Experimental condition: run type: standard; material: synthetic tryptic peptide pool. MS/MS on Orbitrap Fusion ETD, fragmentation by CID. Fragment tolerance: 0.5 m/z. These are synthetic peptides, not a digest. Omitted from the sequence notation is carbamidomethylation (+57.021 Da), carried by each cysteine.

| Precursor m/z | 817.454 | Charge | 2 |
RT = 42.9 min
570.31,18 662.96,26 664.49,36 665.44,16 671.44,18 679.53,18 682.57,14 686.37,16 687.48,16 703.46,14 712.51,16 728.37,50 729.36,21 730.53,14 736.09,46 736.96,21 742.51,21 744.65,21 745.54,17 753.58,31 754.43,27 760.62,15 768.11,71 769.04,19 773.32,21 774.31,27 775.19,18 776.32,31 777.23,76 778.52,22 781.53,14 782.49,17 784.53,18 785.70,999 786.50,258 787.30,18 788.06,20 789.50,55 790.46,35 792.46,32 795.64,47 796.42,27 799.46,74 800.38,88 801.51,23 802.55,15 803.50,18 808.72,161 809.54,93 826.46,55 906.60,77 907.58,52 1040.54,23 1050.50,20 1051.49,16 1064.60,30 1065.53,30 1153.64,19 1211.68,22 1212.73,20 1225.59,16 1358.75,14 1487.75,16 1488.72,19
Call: VPLVVRLEGTFM(ox)EK, 0.99
Formula: C74H124N18O21S
Backbone bonds with an ion: 7 of 13
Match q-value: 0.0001
Observed mass: 1632.893 Da
Order not fixed by the main ion series: P2-L3, V4-R6, L7-E8, G9-T10, E13-K14
Peaks accounted for:
y4: 570.31
y11^2: 662.96
b6: 664.49
b6 13C: 665.44
y6: 728.37
y6 13C: 729.36
y13^2: 768.11
prec-H2O^2: 808.72
b8: 906.60
b8 13C: 907.58
b10: 1064.60
b11: 1211.68
b11 13C: 1212.73
b12: 1358.75